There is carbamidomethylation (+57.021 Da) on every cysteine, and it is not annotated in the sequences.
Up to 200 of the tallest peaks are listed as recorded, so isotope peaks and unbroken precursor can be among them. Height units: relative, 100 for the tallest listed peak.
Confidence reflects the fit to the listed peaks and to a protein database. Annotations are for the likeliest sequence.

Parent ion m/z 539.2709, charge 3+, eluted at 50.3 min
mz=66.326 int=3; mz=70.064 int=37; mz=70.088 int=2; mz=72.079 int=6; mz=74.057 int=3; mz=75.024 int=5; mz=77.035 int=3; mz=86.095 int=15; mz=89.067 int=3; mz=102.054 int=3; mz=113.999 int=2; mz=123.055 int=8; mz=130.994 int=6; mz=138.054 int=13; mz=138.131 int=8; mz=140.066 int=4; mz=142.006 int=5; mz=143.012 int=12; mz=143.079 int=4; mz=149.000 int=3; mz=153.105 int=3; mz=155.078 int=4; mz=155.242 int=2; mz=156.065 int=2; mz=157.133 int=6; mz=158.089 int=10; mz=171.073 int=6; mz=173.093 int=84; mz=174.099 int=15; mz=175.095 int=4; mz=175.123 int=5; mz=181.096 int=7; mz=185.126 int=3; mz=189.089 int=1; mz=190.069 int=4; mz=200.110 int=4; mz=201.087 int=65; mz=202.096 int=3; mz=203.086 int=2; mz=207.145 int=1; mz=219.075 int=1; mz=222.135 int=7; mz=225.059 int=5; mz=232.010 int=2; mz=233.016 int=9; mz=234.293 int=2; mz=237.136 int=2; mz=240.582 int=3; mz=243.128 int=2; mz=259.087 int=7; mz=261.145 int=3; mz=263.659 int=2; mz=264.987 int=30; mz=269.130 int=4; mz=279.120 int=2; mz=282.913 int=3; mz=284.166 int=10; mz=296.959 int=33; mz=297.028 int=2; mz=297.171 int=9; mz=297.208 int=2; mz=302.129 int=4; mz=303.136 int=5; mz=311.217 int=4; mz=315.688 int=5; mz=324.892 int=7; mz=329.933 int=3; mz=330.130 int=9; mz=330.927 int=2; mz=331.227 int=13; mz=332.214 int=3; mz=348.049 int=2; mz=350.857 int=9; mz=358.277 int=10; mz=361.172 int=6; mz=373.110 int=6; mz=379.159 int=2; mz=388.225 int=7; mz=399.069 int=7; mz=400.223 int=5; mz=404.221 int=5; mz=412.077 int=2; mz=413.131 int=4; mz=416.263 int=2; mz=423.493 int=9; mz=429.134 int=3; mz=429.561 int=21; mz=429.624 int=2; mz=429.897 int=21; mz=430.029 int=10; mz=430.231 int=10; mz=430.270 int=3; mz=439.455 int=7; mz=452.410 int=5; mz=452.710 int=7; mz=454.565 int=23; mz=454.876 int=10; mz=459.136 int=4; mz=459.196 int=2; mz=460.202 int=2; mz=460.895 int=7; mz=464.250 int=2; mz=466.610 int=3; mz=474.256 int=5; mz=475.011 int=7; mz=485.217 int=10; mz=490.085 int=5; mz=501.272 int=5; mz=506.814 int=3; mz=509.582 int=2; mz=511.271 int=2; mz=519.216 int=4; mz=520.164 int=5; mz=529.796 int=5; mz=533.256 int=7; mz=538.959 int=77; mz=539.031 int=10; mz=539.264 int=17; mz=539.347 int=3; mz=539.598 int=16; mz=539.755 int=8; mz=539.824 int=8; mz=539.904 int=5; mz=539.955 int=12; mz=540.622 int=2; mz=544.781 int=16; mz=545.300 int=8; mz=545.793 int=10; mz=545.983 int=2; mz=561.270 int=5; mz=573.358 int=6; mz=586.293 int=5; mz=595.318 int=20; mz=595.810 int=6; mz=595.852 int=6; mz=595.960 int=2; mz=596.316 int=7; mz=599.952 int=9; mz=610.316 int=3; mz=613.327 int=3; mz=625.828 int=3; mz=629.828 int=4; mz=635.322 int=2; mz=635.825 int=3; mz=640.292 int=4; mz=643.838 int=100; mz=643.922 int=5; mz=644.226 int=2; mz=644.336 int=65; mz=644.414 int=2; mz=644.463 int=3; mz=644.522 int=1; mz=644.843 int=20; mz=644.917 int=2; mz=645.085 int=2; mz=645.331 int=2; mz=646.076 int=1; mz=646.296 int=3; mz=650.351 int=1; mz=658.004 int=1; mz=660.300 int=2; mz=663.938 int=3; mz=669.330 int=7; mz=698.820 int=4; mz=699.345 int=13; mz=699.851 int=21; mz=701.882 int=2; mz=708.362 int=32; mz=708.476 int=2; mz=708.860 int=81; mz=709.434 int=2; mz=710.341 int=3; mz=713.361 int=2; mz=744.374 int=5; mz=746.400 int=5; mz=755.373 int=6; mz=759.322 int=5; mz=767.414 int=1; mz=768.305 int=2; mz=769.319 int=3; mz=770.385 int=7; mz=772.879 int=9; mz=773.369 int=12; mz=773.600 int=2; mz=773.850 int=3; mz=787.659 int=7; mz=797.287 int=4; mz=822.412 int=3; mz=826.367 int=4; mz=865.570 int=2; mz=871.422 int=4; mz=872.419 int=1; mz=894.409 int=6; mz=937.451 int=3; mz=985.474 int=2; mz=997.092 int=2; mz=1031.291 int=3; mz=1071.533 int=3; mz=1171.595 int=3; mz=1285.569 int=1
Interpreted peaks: y5(2+) = 315.688, y8(2+) = 501.272, y10(2+) = 595.318, y11(2+) = 643.838, y11(3+) = 429.561, y12(2+) = 708.362, y13(2+) = 772.879, b2 = 201.087, b3 = 330.130, b12 = 1285.569, y7-NH3 = 871.422, y9-NH3 = 1071.533, y10-H2O = 1171.595, y11-NH3(2+) = 635.322, y12-NH3(2+) = 699.851, b7-H2O = 710.341, a2 = 173.093, imm. P = 70.064, imm. L/I = 86.095, imm. E = 102.054, y11(3+) 13C = 429.897, y11(3+) 13C2 = 430.231, y11-NH3(2+) 13C = 635.825, y11(2+) 13C = 644.336, y7-NH3 13C = 872.419
Candidate: AEEPTSLEEIADRR
Match confidence: 0.99
Modified residues: none
Elemental formula: C66H110N20O27
Theoretical neutral mass: 1614.7849 Da
Mass error: +3.7 ppm
Share of listed intensity explained: 33%
Cleavages seen: 7 of 13
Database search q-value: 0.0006
From protein: Patatin (rssA, I3RBH0)
Position in protein: 230-243
Protein's organism: Haloferax mediterranei

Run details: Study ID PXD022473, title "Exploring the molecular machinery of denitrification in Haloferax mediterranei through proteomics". The sample originates from Haloferax mediterranei ATCC 33500. The sample: strain: R-4 (ATCC 33500); material: membrane fraction (detergent micelles); genotype: wild type; treatment: anaerobic with 50 mM nitrate (denitrifying); time: 6 days anaerobic incubation; medium: 20% salt water with 0.5% yeast extract; extract: Triton X-100 solubilised membrane proteins; method: reversed-phase peptide LC, positive ESI QTOF, Auto MS/MS. The digestion used trypsin. The method of fragmentation was CID.